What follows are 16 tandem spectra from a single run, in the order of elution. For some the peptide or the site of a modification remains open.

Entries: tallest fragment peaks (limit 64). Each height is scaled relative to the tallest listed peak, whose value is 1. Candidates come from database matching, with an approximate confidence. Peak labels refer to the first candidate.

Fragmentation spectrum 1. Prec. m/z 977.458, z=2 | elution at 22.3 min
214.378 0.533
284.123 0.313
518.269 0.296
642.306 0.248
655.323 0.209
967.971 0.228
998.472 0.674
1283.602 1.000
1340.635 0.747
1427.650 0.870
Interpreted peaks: 518.269 = y6; 655.323 = y7; 998.472 = y12; 1283.602 = y15; 642.306 = y15++; 1340.635 = y16; 1427.650 = y17; 284.123 = int PDA
Candidates, best first: {"LPDAESGPSTGGGTAHGGGTAR with an M+1 precursor": "strong, 90%"}
Formula: C78H125N27O32 | Explained intensity: 85% | Order taken from the database: L1-E5, P8-T10, G11-A15, G17-R22

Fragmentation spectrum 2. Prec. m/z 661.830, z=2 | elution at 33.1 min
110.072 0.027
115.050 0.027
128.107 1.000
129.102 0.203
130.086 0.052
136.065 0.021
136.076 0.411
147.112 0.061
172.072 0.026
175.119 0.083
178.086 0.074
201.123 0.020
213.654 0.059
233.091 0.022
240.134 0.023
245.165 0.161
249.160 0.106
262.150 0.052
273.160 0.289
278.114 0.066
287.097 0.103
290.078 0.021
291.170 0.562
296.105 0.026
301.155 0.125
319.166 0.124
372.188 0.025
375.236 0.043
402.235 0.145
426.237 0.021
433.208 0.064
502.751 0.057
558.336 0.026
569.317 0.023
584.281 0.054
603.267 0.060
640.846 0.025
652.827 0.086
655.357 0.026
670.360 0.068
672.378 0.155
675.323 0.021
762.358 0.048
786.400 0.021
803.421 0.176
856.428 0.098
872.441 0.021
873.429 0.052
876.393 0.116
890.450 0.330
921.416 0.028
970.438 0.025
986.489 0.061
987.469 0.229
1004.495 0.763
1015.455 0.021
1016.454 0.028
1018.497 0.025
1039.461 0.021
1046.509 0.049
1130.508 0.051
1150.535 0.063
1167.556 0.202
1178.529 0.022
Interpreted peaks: 147.112 = y1; 402.235 = y4; 558.336 = y5; 672.378 = y6; 803.421 = y7; 890.450 = y8; 1004.495 = y9; 502.751 = y9++; 1167.556 = y10; 584.281 = y10++; 319.166 = b2; 433.208 = b3; 921.416 = b7; 129.102 = y1-H2O; 130.086 = y1-NH3; 655.357 = y6-NH3; 786.400 = y7-NH3; 872.441 = y8-H2O; 873.429 = y8-NH3; 986.489 = y9-H2O; 987.469 = y9-NH3; 1150.535 = y10-NH3; 301.155 = b2-H2O; 128.107 = a1; 291.170 = a2; 652.827 = prec-H2O++; 278.114 = int YN; 136.076 = immonium Y
Candidates, best first: {"(+42.01)-LYNSMNRPGTK": "moderate, 70%", "other": "very weak, 30%"}

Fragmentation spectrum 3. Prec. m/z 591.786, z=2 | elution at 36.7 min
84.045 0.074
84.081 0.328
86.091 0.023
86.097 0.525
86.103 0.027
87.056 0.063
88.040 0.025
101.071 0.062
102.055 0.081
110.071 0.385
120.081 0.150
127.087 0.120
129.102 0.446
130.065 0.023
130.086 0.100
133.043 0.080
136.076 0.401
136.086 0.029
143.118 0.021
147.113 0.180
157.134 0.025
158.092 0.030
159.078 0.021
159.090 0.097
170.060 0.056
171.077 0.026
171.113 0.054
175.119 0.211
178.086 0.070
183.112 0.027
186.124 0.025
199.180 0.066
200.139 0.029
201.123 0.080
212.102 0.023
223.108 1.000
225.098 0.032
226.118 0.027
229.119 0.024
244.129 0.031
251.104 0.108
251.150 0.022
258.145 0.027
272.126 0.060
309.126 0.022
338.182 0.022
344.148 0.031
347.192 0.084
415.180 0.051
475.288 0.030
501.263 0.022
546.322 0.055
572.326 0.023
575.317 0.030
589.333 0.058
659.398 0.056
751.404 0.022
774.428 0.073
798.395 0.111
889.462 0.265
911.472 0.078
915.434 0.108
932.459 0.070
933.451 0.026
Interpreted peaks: nothing assigned
Candidates, best first: no reliable match

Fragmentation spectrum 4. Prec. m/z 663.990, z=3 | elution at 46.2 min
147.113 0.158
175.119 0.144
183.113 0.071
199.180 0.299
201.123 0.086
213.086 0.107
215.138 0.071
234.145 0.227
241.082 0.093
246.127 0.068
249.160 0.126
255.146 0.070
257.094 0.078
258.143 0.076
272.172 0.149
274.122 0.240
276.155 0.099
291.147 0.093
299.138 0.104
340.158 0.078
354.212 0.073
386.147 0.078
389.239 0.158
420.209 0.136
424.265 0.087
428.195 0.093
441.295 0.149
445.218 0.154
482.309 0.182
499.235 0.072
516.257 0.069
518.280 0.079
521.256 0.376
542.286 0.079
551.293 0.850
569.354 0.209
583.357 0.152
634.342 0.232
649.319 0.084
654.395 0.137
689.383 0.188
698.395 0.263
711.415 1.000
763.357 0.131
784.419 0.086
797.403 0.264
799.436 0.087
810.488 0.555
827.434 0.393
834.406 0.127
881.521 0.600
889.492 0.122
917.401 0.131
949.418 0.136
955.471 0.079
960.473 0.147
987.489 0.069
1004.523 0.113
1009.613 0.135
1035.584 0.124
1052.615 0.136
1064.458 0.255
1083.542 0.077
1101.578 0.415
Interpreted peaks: 147.113 = y1; 276.155 = y2; 389.239 = y3; 518.280 = y4; 649.319 = y5; 763.357 = y6; 834.406 = y7; 949.418 = y8; 1064.458 = y9; 441.295 = b3; 569.354 = b4; 698.395 = b5; 827.434 = b6; 258.143 = y2-H2O; 424.265 = b3-NH3
Candidates, best first: {"RK(+43.01)LQEEVDDANMELEK": "strong, 85%", "other": "very weak, 15%"}
Formula: C81H136N24O32S | Explained intensity: 21% | Order taken from the database: R1-L3

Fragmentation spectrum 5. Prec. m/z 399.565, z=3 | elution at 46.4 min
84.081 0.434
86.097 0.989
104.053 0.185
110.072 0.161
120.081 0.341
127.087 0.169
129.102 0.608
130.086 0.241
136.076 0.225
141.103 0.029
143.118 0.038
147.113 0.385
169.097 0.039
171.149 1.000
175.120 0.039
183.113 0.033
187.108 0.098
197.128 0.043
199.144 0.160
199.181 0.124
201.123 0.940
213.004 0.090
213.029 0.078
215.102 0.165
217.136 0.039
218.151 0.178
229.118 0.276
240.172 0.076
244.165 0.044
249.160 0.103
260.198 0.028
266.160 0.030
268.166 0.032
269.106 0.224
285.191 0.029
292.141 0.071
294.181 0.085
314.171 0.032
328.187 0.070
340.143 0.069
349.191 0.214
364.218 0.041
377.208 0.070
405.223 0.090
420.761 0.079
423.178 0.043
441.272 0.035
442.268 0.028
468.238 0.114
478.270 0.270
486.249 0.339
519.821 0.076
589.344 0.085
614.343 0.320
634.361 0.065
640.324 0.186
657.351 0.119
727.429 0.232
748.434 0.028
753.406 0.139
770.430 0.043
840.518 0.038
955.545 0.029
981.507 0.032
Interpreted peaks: nothing assigned
Candidates, best first: unknown

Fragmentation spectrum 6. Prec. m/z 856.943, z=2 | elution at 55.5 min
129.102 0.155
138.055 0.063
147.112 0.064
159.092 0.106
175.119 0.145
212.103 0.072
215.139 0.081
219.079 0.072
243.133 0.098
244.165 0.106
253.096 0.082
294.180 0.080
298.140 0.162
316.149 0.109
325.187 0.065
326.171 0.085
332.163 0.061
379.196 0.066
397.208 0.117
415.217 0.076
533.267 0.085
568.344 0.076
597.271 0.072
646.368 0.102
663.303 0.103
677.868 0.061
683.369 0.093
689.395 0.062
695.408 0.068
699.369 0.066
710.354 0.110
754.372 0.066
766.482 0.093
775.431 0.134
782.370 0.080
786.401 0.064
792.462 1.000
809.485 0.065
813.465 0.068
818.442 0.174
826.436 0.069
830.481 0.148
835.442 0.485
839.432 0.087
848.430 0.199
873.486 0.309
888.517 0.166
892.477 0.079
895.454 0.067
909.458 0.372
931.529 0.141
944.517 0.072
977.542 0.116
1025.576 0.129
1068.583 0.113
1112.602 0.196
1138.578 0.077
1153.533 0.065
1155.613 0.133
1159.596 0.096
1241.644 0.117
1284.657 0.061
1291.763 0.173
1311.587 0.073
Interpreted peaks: 175.119 = y1; 689.395 = y5; 818.442 = y6; 931.529 = y7; 1068.583 = y8; 1155.613 = y9; 1284.657 = y10; 699.369 = y11++; 316.149 = b3; 782.370 = b7; 895.454 = b8; 1153.533 = b10; 1138.578 = y9-NH3; 298.140 = b3-H2O; 710.354 = b12-H2O++; 754.372 = a7; 848.430 = prec-NH3++
Candidates, best first: {"VSELESHIEELK(+43.01)TR": "strong, 85%", "other": "very weak, 15%"}
Formula: C72H121N21O27 | Explained intensity: 23% | Order taken from the database: V1-E3, L11-T13

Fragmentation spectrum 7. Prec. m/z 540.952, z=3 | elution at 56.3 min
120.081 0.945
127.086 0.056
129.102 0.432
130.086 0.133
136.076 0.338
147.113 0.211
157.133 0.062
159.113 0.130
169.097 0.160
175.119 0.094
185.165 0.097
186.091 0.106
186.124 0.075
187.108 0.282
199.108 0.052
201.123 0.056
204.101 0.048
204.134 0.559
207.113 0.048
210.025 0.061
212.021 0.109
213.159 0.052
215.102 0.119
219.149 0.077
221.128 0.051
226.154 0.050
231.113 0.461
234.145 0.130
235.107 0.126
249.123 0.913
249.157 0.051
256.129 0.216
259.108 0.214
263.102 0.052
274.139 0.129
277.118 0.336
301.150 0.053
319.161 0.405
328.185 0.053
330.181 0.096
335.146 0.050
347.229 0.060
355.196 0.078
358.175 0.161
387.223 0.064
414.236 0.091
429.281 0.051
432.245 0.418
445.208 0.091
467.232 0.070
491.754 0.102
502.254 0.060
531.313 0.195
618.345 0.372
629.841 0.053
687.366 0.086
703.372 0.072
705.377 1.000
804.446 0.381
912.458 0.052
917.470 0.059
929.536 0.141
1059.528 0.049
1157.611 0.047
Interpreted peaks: 147.113 = y1; 234.145 = y2; 347.229 = y3; 929.536 = y8; 629.841 = y11++; 703.372 = y12++; 215.102 = b2; 129.102 = y1-H2O; 130.086 = y1-NH3; 445.208 = b4-H2O; 187.108 = a2; 120.081 = immonium F
Candidates, best first: {"VDFTNNPLRTDLSK with an M+1 precursor": "very strong, 98%"}
Formula: C70H114N20O24 | Explained intensity: 23% | Order taken from the database: V1-D2, T4-N6, P7-D11

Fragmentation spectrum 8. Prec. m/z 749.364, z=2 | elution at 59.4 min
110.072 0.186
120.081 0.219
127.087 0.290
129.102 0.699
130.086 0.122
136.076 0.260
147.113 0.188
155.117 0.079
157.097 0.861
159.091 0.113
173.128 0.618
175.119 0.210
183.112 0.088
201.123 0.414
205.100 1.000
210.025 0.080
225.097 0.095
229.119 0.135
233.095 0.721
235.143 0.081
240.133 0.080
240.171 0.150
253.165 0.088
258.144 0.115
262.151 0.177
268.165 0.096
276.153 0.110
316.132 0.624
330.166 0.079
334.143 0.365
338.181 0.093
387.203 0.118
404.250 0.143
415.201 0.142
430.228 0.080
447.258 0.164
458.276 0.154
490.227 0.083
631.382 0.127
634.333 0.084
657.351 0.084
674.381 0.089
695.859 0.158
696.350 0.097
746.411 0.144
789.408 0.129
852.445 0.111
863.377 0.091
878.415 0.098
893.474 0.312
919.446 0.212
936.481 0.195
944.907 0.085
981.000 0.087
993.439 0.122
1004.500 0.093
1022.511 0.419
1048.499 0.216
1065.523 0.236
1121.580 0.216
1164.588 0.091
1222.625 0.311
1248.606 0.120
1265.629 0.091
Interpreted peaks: 147.113 = y1; 276.153 = y2; 447.258 = y3; 674.381 = y5; 789.408 = y6; 936.481 = y7; 1065.523 = y8; 1164.588 = y9; 1265.629 = y10; 233.095 = b2; 334.143 = b3; 129.102 = y1-H2O; 130.086 = y1-NH3; 258.144 = y2-H2O; 430.228 = y3-NH3; 657.351 = y5-NH3; 919.446 = y7-NH3; 1048.499 = y8-NH3; 1248.606 = y10-NH3; 316.132 = b3-H2O; 415.201 = b4-H2O; 205.100 = a2; 330.166 = int TVE; 490.227 = int FDNL; 120.081 = immonium F
Candidates, best first: {"TMTVEFDNLK(+43.01)EK": "strong, 90%"}
Formula: C64H104N16O23S | Explained intensity: 46% | Order taken from the database: T1-M2, N8-L9

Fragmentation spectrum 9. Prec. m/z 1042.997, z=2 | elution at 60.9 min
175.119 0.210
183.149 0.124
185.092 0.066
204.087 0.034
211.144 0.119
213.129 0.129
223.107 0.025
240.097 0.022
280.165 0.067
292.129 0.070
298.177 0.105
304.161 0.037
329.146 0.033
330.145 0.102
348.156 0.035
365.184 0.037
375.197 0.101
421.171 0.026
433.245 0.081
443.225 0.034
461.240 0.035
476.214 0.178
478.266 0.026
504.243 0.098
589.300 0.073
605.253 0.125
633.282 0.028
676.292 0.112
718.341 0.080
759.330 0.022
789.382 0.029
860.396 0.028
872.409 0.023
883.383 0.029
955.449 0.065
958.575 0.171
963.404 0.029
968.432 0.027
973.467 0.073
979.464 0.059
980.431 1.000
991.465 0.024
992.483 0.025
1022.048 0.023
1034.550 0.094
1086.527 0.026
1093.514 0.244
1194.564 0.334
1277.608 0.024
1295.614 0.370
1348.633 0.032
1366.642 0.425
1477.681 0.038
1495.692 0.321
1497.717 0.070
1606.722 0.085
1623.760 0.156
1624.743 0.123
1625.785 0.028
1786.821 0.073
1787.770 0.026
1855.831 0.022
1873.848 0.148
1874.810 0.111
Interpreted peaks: 175.119 = y1; 304.161 = y2; 375.197 = y3; 504.243 = y4; 633.282 = y5; 883.383 = y7; 980.431 = y8; 1093.514 = y9; 1194.564 = y10; 1295.614 = y11; 1366.642 = y12; 1495.692 = y13; 1623.760 = y14; 1786.821 = y15; 1873.848 = y16; 211.144 = b2; 298.177 = b3; 461.240 = b4; 589.300 = b5; 718.341 = b6; 789.382 = b7; 991.465 = b9; 963.404 = y8-NH3; 1277.608 = y11-H2O; 1348.633 = y12-H2O; 1477.681 = y13-H2O; 1606.722 = y14-NH3; 1855.831 = y16-H2O; 280.165 = b3-H2O; 443.225 = b4-H2O; 872.409 = b8-H2O; 973.467 = b9-H2O; 183.149 = a2; 433.245 = a4; 185.092 = int PS; 292.129 = int YQ; 329.146 = int QEA; 330.145 = int PSY-H2O; 348.156 = int PSY; 421.171 = int YQE; 476.214 = int PSYQ; 605.253 = int PSYQE; 676.292 = int PSYQEA
Candidates, best first: {"LPSYQEATTLPSYEEAER with an M+1 precursor": "very strong, 99%"}
Formula: C91H138N22O34 | Explained intensity: 82% | Order taken from the database: L1-P2, S12-Y13

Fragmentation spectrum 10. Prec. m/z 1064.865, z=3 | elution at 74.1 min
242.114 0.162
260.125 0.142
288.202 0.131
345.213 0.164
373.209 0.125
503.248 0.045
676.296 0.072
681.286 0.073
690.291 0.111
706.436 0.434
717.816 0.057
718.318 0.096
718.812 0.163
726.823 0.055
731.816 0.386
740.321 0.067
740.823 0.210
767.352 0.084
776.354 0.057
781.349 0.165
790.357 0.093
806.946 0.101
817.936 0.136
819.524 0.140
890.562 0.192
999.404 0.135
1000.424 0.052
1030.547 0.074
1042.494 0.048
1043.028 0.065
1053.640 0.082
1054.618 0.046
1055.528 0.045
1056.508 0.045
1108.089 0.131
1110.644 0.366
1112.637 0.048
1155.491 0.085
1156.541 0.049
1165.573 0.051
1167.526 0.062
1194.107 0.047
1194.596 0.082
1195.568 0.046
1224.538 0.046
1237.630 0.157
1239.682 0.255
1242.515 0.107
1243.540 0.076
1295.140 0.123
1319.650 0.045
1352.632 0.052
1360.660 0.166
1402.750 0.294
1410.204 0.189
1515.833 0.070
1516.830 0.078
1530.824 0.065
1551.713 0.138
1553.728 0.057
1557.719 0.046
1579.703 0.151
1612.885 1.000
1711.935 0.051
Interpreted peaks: nothing assigned
Candidates, best first: unassigned

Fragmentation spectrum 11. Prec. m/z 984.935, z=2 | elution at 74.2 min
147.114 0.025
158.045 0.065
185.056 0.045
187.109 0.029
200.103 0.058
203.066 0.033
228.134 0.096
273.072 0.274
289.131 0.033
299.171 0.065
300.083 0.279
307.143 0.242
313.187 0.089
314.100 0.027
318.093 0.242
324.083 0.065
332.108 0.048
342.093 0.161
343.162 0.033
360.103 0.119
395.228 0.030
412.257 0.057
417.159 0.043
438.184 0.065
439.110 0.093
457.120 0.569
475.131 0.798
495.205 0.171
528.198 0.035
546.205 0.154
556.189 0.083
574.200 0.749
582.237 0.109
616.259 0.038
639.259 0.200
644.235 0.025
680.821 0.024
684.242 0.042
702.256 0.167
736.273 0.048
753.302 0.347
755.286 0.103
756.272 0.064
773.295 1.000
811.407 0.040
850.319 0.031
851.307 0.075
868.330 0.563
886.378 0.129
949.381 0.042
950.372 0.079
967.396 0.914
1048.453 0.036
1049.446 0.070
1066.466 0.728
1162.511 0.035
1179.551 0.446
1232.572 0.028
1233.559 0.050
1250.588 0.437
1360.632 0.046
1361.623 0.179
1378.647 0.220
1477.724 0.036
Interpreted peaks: 147.114 = y1; 307.143 = y2; 438.184 = y3; 495.205 = y4; 582.237 = y5; 639.259 = y6; 753.302 = y7; 868.330 = y8; 967.396 = y9; 318.093 = b3; 289.131 = y2-H2O; 736.273 = y7-NH3; 850.319 = y8-H2O; 851.307 = y8-NH3; 949.381 = y9-H2O; 950.372 = y9-NH3; 300.083 = b3-H2O; 203.066 = a2
Candidates, best first: {"DDSDFPPILVDNGSGMC(+57.02)K with an M+2 precursor": "weak, 40%", "DDSDFPPIVLDNGSGMC(+57.02)K with an M+2 precursor": "very weak, 30%", "other": "very weak, 30%"}
The peaks leave doubt about the order of one residue pair.

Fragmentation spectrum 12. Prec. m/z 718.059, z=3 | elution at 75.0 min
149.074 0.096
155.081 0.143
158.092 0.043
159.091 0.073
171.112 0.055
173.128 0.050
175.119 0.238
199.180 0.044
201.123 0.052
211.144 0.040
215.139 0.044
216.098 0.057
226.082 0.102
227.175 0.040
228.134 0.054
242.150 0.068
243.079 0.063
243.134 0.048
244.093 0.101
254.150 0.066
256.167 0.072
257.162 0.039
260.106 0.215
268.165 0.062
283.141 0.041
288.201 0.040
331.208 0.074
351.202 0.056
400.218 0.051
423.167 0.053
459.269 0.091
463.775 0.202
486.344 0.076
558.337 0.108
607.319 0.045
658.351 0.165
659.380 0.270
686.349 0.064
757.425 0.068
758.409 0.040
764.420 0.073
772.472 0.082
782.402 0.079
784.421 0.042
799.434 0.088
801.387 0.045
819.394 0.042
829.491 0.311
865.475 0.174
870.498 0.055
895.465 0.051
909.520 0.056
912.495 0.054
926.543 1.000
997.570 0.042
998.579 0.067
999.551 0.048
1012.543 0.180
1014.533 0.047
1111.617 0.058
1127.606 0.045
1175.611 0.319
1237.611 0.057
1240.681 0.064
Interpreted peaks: 175.119 = y1; 331.208 = y3; 459.269 = y4; 558.337 = y5; 659.380 = y6; 772.472 = y7; 829.491 = y8; 926.543 = y9; 463.775 = y9++; 997.570 = y10; 1111.617 = y11; 1240.681 = y12; 400.218 = b4; 686.349 = b6; 799.434 = b7; 158.092 = y1-NH3; 257.162 = y2-NH3; 909.520 = y9-NH3; 254.150 = b3-H2O; 782.402 = b7-NH3; 658.351 = a6; 155.081 = int PG; 171.112 = int GL; 173.128 = int SL-CO; 199.180 = int LI-CO; 201.123 = int SL; 215.139 = int LT; 216.098 = int EN-CO; 226.082 = int EN-H2O; 227.175 = int LI; 228.134 = int VQ; 242.150 = int LQ; 243.134 = int IE; 244.093 = int EN; 268.165 = int PGL; 283.141 = int NAP
Candidates, best first: {"ASLQK(+43.01)DLIENAPGLTVQGVR": "strong, 90%"}
Formula: C92H158N28O31 | Explained intensity: 65% | Order taken from the database: A1-Q4, K5-D6, G18-V19

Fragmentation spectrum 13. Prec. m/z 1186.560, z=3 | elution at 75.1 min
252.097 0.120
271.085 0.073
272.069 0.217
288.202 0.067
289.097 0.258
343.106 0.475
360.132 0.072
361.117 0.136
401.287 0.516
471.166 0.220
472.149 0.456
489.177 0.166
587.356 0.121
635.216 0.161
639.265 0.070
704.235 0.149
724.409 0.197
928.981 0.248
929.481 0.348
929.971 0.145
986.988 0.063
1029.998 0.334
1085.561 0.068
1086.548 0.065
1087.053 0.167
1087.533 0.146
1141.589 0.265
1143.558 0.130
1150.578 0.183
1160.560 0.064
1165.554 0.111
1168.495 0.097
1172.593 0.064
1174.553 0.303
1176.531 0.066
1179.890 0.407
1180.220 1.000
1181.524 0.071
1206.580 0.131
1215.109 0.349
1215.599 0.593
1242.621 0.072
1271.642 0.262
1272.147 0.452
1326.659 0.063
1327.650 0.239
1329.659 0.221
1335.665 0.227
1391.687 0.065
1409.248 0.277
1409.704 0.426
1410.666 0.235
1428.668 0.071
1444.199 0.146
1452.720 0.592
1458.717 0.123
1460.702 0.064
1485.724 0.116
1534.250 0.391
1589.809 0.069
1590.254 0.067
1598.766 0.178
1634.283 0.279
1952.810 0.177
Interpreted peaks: 288.202 = y2; 401.287 = y3; 587.356 = y5; 724.409 = y6; 1141.589 = y11; 1242.621 = y12; 1329.659 = y13; 1458.717 = y14; 928.981 = y17++; 1029.998 = y19++; 1086.548 = y20++; 1150.578 = y21++; 1215.109 = y22++; 1271.642 = y23++; 1335.665 = y24++; 1452.720 = y26++; 1534.250 = y27++; 1598.766 = y28++; 1634.283 = y29++; 289.097 = b2; 360.132 = b3; 489.177 = b4; 1206.580 = y22-NH3++; 1326.659 = y24-H2O++; 1444.199 = y26-NH3++; 1590.254 = y28-NH3++; 271.085 = b2-H2O; 272.069 = b2-NH3; 343.106 = b3-NH3; 471.166 = b4-H2O; 472.149 = b4-NH3; 635.216 = b5-NH3; 1179.890 = prec-H2O+++; 1180.220 = prec-NH3+++; 361.117 = int C(+57.02)AE; 929.481 = y17++ 13C; 1087.053 = y20++ 13C; 1272.147 = y23++ 13C
Candidates, best first: {"QC(+57.02)AEYSFQIEQLSDRLEESTGSSSVHADLIR with an M+2 precursor": "very strong, 99%"}
Formula: C149H235N43O56S | Explained intensity: 71% | Order taken from the database: Q1-C2, S6-F7, S13-D14, R15-E17, G21-V25, A27-D28, I30-R31

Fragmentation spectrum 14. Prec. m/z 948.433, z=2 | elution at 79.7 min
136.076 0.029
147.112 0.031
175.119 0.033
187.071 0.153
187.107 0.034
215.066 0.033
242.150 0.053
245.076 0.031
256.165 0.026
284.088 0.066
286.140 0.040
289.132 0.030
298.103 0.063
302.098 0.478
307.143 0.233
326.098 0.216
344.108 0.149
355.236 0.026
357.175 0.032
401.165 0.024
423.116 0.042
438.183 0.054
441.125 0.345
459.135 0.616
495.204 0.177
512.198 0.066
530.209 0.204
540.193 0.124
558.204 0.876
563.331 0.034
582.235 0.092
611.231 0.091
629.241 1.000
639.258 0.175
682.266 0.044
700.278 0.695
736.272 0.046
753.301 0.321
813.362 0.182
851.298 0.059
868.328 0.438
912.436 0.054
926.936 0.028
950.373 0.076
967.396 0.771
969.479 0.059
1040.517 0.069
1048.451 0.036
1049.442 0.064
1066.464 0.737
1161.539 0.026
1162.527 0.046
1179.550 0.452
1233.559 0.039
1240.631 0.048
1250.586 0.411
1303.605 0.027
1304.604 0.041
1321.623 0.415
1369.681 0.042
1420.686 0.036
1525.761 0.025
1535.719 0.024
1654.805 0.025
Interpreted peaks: 147.112 = y1; 307.143 = y2; 438.183 = y3; 495.204 = y4; 582.235 = y5; 639.258 = y6; 753.301 = y7; 868.328 = y8; 967.396 = y9; 1066.464 = y10; 1179.550 = y11; 1250.586 = y12; 1321.623 = y13; 1420.686 = y14; 1535.719 = y15; 187.071 = b2; 302.098 = b3; 289.132 = y2-H2O; 736.272 = y7-NH3; 851.298 = y8-NH3; 950.373 = y9-NH3; 1048.451 = y10-H2O; 1049.442 = y10-NH3; 1161.539 = y11-H2O; 1162.527 = y11-NH3; 1233.559 = y12-NH3; 1303.605 = y13-H2O; 1304.604 = y13-NH3; 284.088 = b3-H2O; 242.150 = int VAA; 256.165 = int AAL; 286.140 = int DVA; 355.236 = int VAAL; 357.175 = int DVAA
Candidates, best first: {"ADDGDVAALVVDNGSGMC(+57.02)K with an M+2 precursor": "strong, 90%"}
Formula: C75H124N22O31S2 | Explained intensity: 52% | Order taken from the database: A1-D2

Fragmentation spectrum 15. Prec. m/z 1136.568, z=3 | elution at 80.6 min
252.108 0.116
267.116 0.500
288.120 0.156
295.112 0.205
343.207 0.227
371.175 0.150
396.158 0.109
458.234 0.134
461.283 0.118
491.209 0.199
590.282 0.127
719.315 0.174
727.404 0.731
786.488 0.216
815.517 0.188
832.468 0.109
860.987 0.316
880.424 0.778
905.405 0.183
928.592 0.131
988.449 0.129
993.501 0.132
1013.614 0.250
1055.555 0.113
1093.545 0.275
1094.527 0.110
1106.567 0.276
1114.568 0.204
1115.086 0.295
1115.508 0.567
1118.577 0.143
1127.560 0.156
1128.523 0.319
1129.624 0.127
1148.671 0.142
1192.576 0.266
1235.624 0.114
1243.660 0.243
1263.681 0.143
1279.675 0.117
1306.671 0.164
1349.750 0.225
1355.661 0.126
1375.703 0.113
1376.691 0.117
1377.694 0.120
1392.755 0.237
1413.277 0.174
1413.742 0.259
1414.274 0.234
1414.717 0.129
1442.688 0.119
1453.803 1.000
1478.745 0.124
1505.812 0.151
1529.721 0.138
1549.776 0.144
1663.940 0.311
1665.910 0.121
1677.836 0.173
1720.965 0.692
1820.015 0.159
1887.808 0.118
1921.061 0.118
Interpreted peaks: 786.488 = y7; 1013.614 = y9; 1243.660 = y11; 1453.803 = y13; 727.404 = y13++; 1663.940 = y15; 832.468 = y15++; 1720.965 = y16; 860.987 = y16++; 1820.015 = y17; 1921.061 = y18; 295.112 = b2; 396.158 = b3; 267.116 = a2; 288.120 = int TGE; 590.282 = int PYTEV
Candidates, best first: {"MYTGEPYTEVEWTVGPIPIDDNLGKEVVVR with an M+1 precursor": "strong, 90%"}
Formula: C154H236N36O49S | Explained intensity: 37% | Order taken from the database: M1-Y2, G4-W12, P16-I17, P18-I19, N22-L23, G24-R30

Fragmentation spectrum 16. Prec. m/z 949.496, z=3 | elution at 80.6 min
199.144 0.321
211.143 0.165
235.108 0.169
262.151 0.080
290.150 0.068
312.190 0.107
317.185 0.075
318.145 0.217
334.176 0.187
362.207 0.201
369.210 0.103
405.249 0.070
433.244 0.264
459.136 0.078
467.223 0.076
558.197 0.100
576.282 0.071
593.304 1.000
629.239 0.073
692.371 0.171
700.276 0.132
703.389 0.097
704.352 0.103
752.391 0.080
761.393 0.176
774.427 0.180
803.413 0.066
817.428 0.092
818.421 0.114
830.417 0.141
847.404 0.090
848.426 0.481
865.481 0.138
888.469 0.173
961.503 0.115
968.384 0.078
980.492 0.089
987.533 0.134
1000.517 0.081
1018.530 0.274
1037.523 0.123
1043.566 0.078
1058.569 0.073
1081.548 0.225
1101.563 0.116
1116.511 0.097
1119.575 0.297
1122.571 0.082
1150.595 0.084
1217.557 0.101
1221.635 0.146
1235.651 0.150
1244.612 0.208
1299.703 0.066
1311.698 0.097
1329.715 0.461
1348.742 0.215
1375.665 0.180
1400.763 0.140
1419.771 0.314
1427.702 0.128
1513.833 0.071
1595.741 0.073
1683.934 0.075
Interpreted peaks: 262.151 = y2; 593.304 = y5; 692.371 = y6; 1116.511 = y10; 1217.557 = y11; 1427.702 = y13; 199.144 = b2; 362.207 = b3; 433.244 = b4; 1122.571 = b11; 1235.651 = b12; 1348.742 = b13; 1419.771 = b14; 576.282 = y5-NH3; 761.393 = y7-H3PO4; 848.426 = y8-H3PO4; 961.503 = y9-H3PO4; 1018.530 = y10-H3PO4; 1119.575 = y11-H3PO4; 1329.715 = y13-H3PO4; 1400.763 = y14-H3PO4; 1513.833 = y15-H3PO4; 1683.934 = y17-H3PO4; 405.249 = a4; 211.143 = int PI; 235.108 = int YA; 312.190 = int PIT; 334.176 = int VYA; 369.210 = int PITG
Candidates, best first: {"VVYAVNPNAHGLLAPITGISS(+79.97)VPSFSR": "strong, 95%"}
Formula: C126H201N34O39P | Explained intensity: 61% | Order taken from the database: V5-G11, P15-I16, G18-S21, P23-F25, S26-R27

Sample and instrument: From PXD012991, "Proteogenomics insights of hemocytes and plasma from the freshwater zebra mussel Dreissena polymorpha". In terms of species, the sample is from Dreissena polymorpha. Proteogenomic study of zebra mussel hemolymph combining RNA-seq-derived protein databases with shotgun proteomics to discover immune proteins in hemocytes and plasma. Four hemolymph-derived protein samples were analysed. Protease used: trypsin. Measurements were performed with Q Exactive as the instrument.